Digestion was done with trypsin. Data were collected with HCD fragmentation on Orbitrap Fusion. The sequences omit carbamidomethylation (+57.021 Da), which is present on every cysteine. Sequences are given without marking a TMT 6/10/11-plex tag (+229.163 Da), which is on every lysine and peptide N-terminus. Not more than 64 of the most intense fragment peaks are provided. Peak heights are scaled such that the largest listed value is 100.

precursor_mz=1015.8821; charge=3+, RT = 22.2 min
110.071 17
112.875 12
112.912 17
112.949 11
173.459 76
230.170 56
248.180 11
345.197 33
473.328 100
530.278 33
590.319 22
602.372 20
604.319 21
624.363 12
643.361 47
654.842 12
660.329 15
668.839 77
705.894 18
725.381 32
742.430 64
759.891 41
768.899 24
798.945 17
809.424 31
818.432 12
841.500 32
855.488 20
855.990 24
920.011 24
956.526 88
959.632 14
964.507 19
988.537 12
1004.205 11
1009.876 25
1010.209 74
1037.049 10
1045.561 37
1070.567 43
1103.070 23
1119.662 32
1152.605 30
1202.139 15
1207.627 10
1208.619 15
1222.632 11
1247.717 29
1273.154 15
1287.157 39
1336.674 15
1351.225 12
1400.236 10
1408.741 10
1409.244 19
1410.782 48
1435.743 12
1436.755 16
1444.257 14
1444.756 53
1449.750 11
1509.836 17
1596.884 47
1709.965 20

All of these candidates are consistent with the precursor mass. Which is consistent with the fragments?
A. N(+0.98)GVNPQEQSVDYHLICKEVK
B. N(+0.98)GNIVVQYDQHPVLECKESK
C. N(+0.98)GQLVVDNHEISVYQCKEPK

C, which is N(+0.98)GQLVVDNHEISVYQCKEPK.

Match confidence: 99%
Fragment matches: 473.328 [y2], 956.526 [b7], 668.839 [b10^2], 1010.209 [p-17^3], 742.430 [b5], 230.170 [cleaved tag], 1410.782 [y7], 643.361 [b4], 1596.884 [y9], 1070.567 [b8], 759.891 [b12-18^2], 1287.157 [b18^2], 1045.561 [y13^2], 345.197 [b1], 530.278 [b3], 841.500 [b6], 725.381 [b11^2], 1119.662 [y5], 809.424 [b13-18^2], 1152.605 [y15^2], 1247.717 [y6], 1009.876 [p-18^3], 855.990 [y10^2 iso1], 768.899 [b12^2], 920.011 [y11^2], 1103.070 [y14^2], 604.319 [b9^2], 602.372 [y3], 1709.965 [y10], 855.488 [y10^2], 705.894 [y7^2], 798.945 [y9^2], 110.071 [imm. H], 1336.674 [b10], 1202.139 [y16^2], 660.329 [b10-17^2], 959.632 [y4], 988.537 [y12^2], 624.363 [y6^2], 818.432 [b13^2], 1351.225 [y19^2], 1449.750 [b11], 1222.632 [b17^2], 1037.049 [y13-17^2], 1207.627 [b9]